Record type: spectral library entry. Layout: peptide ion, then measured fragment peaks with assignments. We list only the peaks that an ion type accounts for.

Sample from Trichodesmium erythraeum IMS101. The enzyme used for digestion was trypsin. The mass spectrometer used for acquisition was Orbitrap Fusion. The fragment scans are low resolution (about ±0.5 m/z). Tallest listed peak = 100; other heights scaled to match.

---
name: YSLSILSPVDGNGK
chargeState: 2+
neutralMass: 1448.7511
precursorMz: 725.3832
mz_values: [129.10,147.04,187.13,223.13,233.07,251.08,301.13,318.13,346.14,357.20,375.22,433.15,434.27,451.17,490.20,589.24,686.34,687.32,755.38,756.34,764.43,773.33,774.39,886.45,887.42,1086.52]
intensity_values: [18,23,12,26,24,25,17,12,44,15,40,36,13,18,50,15,77,25,15,31,14,100,29,57,29,27]
ion: ["y1-H2O+","y1+","y2-NH3+","a2+","b2-H2O+","b2+","y3-NH3+","y3+","b3-H2O+","y4-H2O+","y4+","b4-H2O+","b4-H2O+ isotope","b4+","y5+","y6+","y7+","y7+ isotope","y8-H2O+","y8-NH3+","b7+","y8+","y8+ isotope","y9+","y9+ isotope","y11+"]
Estimated confidence: 99%

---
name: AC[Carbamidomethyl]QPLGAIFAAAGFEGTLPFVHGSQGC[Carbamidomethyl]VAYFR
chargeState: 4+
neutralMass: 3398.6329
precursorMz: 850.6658
mz_values: [175.10,232.08,322.17,360.14,429.18,457.27,485.19,538.27,556.28,570.29,599.29,627.27,641.29,690.87,698.28,699.32,811.41,813.34,869.39,872.42,940.47,948.89,958.42,1000.42,1013.41,1029.44,1087.44,1088.36,1100.48,1115.47,1144.47,1145.45,1281.47,1282.54,1380.57,1624.76]
intensity_values: [9,19,8,11,9,10,9,9,14,9,15,10,29,12,36,16,50,100,24,19,10,32,11,9,19,10,19,13,9,14,78,53,60,52,13,27]
ion: ["y1+","b2+","y2+","b3+","a4+","b4+","y3+","y4-H2O+","y4+","b5+","a6+","b6+","y11++","y12++","b7+","b7+ isotope","b8+","y14++","y15++","y7+","b9-H2O+","y17++","b9+","y8+","y18++","b10+","y9+","y9+ isotope","b11+","y20++","y10+","y10+ isotope","y11+","y11+ isotope","y12+","y14+"]
Estimated confidence: 99%

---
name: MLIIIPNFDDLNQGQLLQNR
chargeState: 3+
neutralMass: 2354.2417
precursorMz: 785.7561
mz_values: [175.17,217.19,245.16,289.24,340.25,358.21,400.20,417.24,418.24,443.29,454.27,471.28,472.27,513.25,530.30,531.27,584.35,643.39,644.40,754.41,771.40,772.41,811.42,828.45,829.42,939.47,940.44,956.52,957.51,1053.50,1054.53,1070.51,1071.54,1183.60,1184.63,1298.61,1299.64]
intensity_values: [13,55,82,20,18,100,11,47,14,20,7,47,17,9,66,22,10,53,21,9,26,15,13,93,52,17,10,33,22,14,11,37,26,15,10,18,12]
ion: ["y1+","a2+","b2+","y2+","b3-H2O+","b3+","y3-NH3+","y3+","y3+ isotope","a4+","b4-NH3+","b4+","b4+ isotope","y4-NH3+","y4+","y4+ isotope","b5+","y5+","y5+ isotope","y6-NH3+","y6+","y6+ isotope","y7-NH3+","y7+","y7+ isotope","y8-NH3+","y8-NH3+ isotope","y8+","y8+ isotope","y9-NH3+","y9-NH3+ isotope","y9+","y9+ isotope","y10+","y10+ isotope","y11+","y11+ isotope"]
Estimated confidence: 99%

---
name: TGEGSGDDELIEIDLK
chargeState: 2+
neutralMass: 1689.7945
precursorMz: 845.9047
mz_values: [129.05,147.06,159.10,242.18,243.14,260.16,270.10,288.11,327.11,358.14,375.20,414.07,432.18,471.21,488.34,586.22,599.28,604.14,617.32,618.34,701.17,730.42,731.37,830.22,843.47,848.38,943.35,972.52,1087.51,1088.57,1202.63,1259.61,1260.55,1346.64,1347.61,1403.55,1404.62]
intensity_values: [18,42,62,17,23,81,15,24,13,43,69,18,22,29,67,26,26,12,100,40,13,69,23,14,49,12,14,27,39,18,19,37,21,23,16,36,15]
ion: ["y1-H2O+","y1+","b2+","y2-H2O+","y2-NH3+","y2+","b3-H2O+","b3+","b4-H2O+","y3-NH3+","y3+","b5-H2O+","b5+","y4-NH3+ or b6-H2O+","y4+","b7-H2O+","y5-H2O+","b7+","y5+","y5+ isotope","b8-H2O+","y6+","y6+ isotope","b9-H2O+","y7+","b9+","b10-H2O+","y8+","y9+","y9+ isotope","y10+","y11+","y11+ isotope","y12+","y12+ isotope","y13+","y13+ isotope"]
Estimated confidence: 99%